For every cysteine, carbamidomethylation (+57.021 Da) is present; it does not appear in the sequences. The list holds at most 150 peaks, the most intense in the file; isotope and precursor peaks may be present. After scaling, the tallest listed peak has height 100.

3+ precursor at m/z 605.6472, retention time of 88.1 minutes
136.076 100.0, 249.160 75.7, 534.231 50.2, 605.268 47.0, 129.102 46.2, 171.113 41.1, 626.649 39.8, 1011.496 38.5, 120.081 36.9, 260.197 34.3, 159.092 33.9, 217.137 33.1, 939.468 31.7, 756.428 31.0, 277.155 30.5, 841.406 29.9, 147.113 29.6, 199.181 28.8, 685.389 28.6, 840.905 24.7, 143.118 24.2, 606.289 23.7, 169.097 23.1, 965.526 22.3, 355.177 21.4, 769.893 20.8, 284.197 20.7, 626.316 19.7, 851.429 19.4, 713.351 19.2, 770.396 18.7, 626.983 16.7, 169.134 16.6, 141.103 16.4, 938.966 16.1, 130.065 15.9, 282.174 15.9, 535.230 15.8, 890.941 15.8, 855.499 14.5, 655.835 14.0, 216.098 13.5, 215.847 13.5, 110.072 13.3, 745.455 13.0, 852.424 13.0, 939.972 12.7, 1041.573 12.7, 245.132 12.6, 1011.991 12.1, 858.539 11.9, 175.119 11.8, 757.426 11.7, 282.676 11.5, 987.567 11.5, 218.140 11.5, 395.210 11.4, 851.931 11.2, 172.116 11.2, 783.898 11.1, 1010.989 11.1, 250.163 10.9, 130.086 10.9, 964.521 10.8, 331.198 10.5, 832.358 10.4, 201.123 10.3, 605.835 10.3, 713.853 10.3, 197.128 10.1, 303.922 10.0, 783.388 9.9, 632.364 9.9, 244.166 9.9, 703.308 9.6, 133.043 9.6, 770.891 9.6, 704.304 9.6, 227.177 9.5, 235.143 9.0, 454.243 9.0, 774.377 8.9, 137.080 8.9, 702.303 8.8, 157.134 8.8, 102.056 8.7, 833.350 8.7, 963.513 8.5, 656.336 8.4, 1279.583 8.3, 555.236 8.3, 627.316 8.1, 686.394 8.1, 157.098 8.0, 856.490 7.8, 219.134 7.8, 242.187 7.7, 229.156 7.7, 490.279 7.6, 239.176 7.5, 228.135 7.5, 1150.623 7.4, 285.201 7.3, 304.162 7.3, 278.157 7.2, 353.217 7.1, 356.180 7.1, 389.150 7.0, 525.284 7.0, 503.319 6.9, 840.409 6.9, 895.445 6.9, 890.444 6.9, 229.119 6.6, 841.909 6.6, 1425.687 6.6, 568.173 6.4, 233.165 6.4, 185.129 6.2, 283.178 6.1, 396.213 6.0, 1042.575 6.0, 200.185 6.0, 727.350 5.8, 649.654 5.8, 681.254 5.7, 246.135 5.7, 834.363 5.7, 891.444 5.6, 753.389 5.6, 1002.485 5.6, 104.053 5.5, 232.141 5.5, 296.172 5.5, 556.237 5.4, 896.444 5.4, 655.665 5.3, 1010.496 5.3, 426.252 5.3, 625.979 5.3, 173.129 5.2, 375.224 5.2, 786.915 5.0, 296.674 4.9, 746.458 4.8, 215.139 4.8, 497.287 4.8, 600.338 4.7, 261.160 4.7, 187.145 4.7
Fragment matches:
mz,ion
147.11,y1
260.20,y2
375.22,y3
503.32,y4
632.36,y5
745.46,y6
858.54,y7
987.57,y8
1150.62,y9
655.84,y10 2+
1425.69,y11
713.35,y11 2+
769.89,y12 2+
851.43,y13 2+
277.16,b2
129.10,y1-H2O
130.09,y1-NH3
242.19,y2-H2O
249.16,a2
389.15,int IDC
568.17,int DCYE
102.06,immonium E
133.04,immonium C(cam)
136.08,immonium Y
137.08,immonium Y isotope
250.16,a2 isotope
278.16,b2 isotope
656.34,y10 2+ isotope
713.85,y11 2+ isotope
746.46,y6 isotope
770.40,y12 2+ isotope
770.89,y12 2+ 2nd isotope
851.93,y13 2+ isotope
Peptide matches:
- IYIDCYEIIEKDIK, 99%
PTMs: only the fixed ones; Protein match: Collagen alpha-1(XII) chain (Col12a1, Q60847); Observed mass: 1813.920 Da; Residues whose order the peaks leave open: none

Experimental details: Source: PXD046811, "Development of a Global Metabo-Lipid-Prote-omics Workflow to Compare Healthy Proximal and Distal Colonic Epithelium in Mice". This one is from Mus musculus. Experimental condition: genotype: wild type; health: healthy. Proteolysis: trypsin. For these measurements the instrument was Q Exactive HF-X and fragmentation was done by HCD.